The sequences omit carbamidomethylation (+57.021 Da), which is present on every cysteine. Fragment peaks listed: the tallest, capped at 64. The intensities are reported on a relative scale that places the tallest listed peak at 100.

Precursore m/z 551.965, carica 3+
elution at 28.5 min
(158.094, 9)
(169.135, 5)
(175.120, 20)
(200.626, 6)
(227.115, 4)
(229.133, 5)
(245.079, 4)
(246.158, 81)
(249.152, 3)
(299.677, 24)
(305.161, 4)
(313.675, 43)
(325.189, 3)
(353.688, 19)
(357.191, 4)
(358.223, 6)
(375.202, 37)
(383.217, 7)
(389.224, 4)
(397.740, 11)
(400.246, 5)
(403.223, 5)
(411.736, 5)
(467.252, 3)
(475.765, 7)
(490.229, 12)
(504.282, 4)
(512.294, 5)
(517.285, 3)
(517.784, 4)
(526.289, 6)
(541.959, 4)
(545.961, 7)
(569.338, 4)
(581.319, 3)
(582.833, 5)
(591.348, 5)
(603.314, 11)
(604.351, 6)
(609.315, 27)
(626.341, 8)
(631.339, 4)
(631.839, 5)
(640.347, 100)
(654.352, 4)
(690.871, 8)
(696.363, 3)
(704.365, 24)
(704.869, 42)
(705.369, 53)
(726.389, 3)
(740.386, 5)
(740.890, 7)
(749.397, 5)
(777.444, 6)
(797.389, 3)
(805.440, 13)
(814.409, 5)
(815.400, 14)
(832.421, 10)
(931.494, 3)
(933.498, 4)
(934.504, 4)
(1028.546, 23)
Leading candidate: SRRPEPVQTLDEAR
Posterior probability: 99%
Chemical formula: C68H116N24O24 | Monoisotopic mass: 1652.8594 Da | Cleavages seen: 11 of 13 | Protein: WD repeat domain-containing protein 83 (WDR83, Q9BRX9) | Residues: 140-153 | Organism: Homo sapiens | Order taken from the database: S1-R3
Peak identities: 158.09 y1-NH3; 175.12 y1; 200.63 b3²⁺; 227.12 b2-NH3; 229.13 y2-NH3; 245.08 internal-DE; 246.16 y2; 249.15 b4²⁺; 305.16 b5-NH3²⁺; 313.68 b5²⁺; 325.19 internal-PVQ; 353.69 b6-NH3²⁺; 357.19 y3-H2O; 375.20 y3; 383.22 b3-NH3; 400.25 b3; 403.22 b7-NH3²⁺; 411.74 b7²⁺; 467.25 b8-NH3²⁺; 475.77 b8²⁺; 490.23 y4; 517.29 b9-H2O²⁺; 517.78 b9-H2O²⁺ isotope; 526.29 b9²⁺; 545.96 precursor-H2O³⁺; 582.83 b10²⁺; 603.31 y5; 609.32 b5-NH3; 626.34 b5; 631.34 b11-H2O²⁺; 631.84 b11-NH3²⁺; 640.35 b11²⁺; 654.35 internal-PVQTLD; 704.37 y6; 704.87 b12²⁺; 705.37 b12²⁺ isotope; 740.39 b13²⁺; 740.89 b13²⁺ isotope; 805.44 b7-NH3; 814.41 y7-H2O; 815.40 y7-NH3; 832.42 y7; 931.49 y8; 933.50 b8-NH3; 934.50 b8-NH3 isotope; 1028.55 y9

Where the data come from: The sample originates from Homo sapiens. The sample was digested using trypsin. The peptide ions were fragmented by HCD.